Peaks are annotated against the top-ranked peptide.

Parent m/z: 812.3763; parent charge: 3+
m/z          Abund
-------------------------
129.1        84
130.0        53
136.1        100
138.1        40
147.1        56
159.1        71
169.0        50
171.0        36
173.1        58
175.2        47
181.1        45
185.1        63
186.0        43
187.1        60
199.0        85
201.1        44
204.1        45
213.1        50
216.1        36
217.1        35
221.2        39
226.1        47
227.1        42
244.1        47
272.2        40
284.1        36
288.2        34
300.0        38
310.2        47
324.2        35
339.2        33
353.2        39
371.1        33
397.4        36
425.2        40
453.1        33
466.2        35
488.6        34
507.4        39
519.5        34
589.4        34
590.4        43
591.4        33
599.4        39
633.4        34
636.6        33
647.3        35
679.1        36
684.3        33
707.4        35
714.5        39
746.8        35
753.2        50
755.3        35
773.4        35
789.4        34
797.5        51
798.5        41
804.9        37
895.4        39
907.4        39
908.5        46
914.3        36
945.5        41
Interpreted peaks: nothing assigned
Sequence: none found
Measured neutral mass: 2434.107 Da

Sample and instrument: The sample under study is from Mus musculus. Instrument = Orbitrap Fusion Lumos. Fragment m/z values are accurate only to about 0.5.